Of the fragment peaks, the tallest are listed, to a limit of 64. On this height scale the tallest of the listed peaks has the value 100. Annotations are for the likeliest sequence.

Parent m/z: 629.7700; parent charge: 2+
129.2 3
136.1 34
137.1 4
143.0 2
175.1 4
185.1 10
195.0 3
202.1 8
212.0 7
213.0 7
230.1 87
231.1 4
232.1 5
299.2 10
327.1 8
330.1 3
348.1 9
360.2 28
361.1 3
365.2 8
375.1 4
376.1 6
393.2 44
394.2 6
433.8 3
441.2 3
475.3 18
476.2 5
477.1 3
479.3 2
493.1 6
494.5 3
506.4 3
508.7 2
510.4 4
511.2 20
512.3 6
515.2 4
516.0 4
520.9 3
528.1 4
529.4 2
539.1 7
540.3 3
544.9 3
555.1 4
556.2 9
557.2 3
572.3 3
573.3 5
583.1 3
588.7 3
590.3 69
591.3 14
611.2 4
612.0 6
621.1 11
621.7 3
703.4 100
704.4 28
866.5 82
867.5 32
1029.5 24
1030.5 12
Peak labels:
175.1 → y1
232.1 → y2
360.2 → y3
475.3 → y4
590.3 → y5
703.4 → y6
866.5 → y7
433.8 → y7²⁺
1029.5 → y8
515.2 → y8²⁺
230.1 → b2
393.2 → b3
556.2 → b4
573.3 → y5-NH3
212.0 → b2-H2O
213.0 → b2-NH3
375.1 → b3-H2O
376.1 → b3-NH3
539.1 → b4-NH3
202.1 → a2
365.2 → a3
528.1 → a4
621.1 → p-H2O²⁺
136.1 → immonium Y
361.1 → y3 iso1
394.2 → b3 iso1
476.2 → y4 iso1
540.3 → b4-NH3 iso1
557.2 → b4 iso1
591.3 → y5 iso1
704.4 → y6 iso1
867.5 → y7 iso1
1030.5 → y8 iso1
Assignment: DNYYIDDQGR - secure
Mods: none
Monoisotopic mass: 1257.5262 Da
Mass error: -0.6 ppm
Explained intensity: 82%
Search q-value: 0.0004
Neutral mass: 1257.525 Da

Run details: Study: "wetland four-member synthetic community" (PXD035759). Protease for the digest: trypsin. Setup: LTQ Orbitrap Elite, HCD. Fragments were measured at unit resolution, so match them within 0.5 m/z.